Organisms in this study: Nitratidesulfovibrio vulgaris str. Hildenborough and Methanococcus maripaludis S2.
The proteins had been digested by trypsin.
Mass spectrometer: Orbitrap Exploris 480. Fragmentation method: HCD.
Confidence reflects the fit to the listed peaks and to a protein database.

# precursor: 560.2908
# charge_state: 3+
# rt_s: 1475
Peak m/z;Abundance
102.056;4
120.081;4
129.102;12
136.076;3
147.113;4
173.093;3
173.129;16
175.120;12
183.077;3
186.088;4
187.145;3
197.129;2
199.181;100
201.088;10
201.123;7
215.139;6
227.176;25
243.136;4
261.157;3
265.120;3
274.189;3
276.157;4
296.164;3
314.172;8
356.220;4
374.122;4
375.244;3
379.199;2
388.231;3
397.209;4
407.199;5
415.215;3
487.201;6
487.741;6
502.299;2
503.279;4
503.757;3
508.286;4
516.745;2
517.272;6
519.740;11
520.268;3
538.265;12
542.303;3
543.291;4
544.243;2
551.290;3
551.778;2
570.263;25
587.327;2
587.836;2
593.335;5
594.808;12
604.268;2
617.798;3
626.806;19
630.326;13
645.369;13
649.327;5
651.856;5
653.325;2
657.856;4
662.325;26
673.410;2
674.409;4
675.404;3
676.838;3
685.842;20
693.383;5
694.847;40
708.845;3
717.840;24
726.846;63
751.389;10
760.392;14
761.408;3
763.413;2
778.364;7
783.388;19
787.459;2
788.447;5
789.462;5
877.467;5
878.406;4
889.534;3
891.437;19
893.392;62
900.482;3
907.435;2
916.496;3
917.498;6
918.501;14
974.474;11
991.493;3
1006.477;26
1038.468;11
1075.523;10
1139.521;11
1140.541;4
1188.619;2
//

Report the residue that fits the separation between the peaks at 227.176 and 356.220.
Spacing 129.044 -> glutamate (E), residue mass 129.043.

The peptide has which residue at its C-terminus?
R (arginine).

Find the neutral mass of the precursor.
M = (m/z − 1.00728) × 3 = 1677.851 Da.

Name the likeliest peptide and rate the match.
IIEALTM[Oxidation]MDKENVR
Match confidence: 90%
Other possibilities: IIEALTMM[Oxidation]DKENVR, probability 10%
Too few site-determining ions to place the modification firmly.

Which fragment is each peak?
102.056 [imm. E]; 173.093 [EA-CO internal]; 175.120 [y1]; 183.077 [EA-H2O internal]; 187.145 [LT-CO internal]; 197.129 [LT-H2O internal]; 199.181 [a2]; 201.088 [EA internal]; 215.139 [LT internal]; 227.176 [b2]; 243.136 [IE internal]; 274.189 [y2]; 296.164 [IEA-H2O internal]; 314.172 [IEA internal]; 356.220 [b3]; 388.231 [y3]; 487.741 [y8-CH4SO++]; 517.272 [y4]; 519.740 [y8++]; 538.265 [y9-CH4SO++]; 570.263 [y9++]; 594.808 [y10-CH4SO++]; 617.798 [y10-H2O++]; 626.806 [y10++]; 630.326 [y11-CH4SO++]; 645.369 [y5]; 653.325 [y11-H2O++]; 662.325 [y11++]; 694.847 [y12-CH4SO++]; 717.840 [y12-H2O++]; 726.846 [y12++]; 751.389 [y13-CH4SO++]; 760.392 [y6]; 783.388 [y13++]; 891.437 [y7]; 974.474 [y8-CH4SO]; 1038.468 [y8]; 1075.523 [y9-CH4SO]; 1139.521 [y9]

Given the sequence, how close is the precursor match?
With a calculated m/z of 560.2883, the error comes to +4.5 ppm.

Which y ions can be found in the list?
y1, y2, y3, y4, y5, y6, y7, y8, y9, y10, y11, y12 and y13.